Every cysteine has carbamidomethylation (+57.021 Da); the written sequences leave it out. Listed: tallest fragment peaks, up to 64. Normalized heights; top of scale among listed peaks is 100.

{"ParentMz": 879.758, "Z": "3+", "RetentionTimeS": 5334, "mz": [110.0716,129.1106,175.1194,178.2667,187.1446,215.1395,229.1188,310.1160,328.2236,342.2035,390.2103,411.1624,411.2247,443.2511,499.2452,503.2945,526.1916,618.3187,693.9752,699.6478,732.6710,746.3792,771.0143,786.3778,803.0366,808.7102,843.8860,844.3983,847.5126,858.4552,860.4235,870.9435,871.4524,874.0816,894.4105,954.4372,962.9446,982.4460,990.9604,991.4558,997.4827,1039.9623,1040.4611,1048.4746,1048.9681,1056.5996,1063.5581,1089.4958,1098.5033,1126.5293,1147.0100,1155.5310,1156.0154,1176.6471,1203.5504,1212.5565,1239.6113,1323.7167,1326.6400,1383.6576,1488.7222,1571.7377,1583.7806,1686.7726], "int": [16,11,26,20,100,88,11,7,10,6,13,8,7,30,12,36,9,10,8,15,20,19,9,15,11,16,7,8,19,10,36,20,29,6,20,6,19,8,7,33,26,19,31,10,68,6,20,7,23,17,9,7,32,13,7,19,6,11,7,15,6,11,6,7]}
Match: TLIDVNGHTDSTGSLQ(deam)HNQDLSQR
Match confidence: 99%
Other candidates: nothing close
Molecular formula: C107H173N35O43 | Explained intensity: 62% | Protein: Outer membrane lipoprotein (ompA, Q2K6F8) | Taxon: Rhizobium etli | Stretches of unproven order: T1-L2, S11-T12, S22-Q23
Assignments: immonium H (110.07) | y1 (175.12) | a2 (187.14) | b2 (215.14) | int ID (229.12) | b3 (328.22) | int LID (342.20) | y3 (390.21) | int GHTD (411.16) | b4 (443.25) | y8^2 (499.25) | y4 (503.29) | y5 (618.32) | y6 (746.38) | y14^2 (786.38) | y15^2 (843.89) | y7 (860.42) | parent-NH3^3 (874.08) | y16^2 (894.41) | y17-NH3^2 (954.44) | y17^2 (962.94) | y18-H2O^2 (982.45) | y18^2 (991.46) | y8 (997.48) | y19-NH3^2 (1039.96) | y19-NH3^2 isotope (1040.46) | y19^2 (1048.47) | y20-NH3^2 (1089.50) | y9 (1126.53) | y21-NH3^2 (1147.01) | y21^2 (1155.53) | y22-NH3^2 (1203.55) | y10 (1239.61) | y11 (1326.64) | y12 (1383.66) | y14 (1571.74) | y15 (1686.77)

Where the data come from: The sample material stems from Rhizobium etli CFN 42. The sample: strain: CFN42; material: free-living cells; setting: free-living culture; time: 6 h growth; medium: minimal medium with ammonium chloride and succinate. Digestion: trypsin. The instrument was LTQ, and the fragmentation method was HCD.